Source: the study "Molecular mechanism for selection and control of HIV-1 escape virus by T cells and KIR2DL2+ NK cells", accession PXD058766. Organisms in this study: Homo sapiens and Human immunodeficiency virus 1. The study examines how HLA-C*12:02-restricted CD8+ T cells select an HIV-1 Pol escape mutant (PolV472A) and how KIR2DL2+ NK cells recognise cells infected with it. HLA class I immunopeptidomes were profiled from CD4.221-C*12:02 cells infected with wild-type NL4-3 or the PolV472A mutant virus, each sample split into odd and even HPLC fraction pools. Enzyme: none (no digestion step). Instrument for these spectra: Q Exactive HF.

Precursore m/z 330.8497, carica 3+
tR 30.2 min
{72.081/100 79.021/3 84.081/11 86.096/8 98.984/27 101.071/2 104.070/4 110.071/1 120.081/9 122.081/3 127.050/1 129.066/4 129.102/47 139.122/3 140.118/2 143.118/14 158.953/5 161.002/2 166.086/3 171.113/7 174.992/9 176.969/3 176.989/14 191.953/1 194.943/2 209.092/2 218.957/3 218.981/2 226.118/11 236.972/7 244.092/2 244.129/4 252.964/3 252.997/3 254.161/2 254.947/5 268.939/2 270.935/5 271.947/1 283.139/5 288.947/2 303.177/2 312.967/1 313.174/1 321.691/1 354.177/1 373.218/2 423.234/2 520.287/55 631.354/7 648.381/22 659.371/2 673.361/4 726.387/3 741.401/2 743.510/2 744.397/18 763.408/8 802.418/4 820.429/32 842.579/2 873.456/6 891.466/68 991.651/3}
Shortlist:
1. VAGDKPRTF, probability 0.99
Modified residues: none | Calculated monoisotopic mass: 989.5294 Da | Error: -2.2 ppm | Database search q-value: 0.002 | Neutral mass: 989.527 Da
Marked peaks:
ion	m/z
imm V	72.081
imm K-NH3	84.081
int. AG-CO	101.071
imm F	120.081
int. AG	129.066
a2	143.118
y1	166.086
b2	171.113
int. AGD	244.092
int. DK	244.129
int. PR	254.161
y3	423.234
y4	520.287
y5-NH3	631.354
y5	648.381
y6	763.408
y7-H2O	802.418
y7	820.429
y8-H2O	873.456
y8	891.466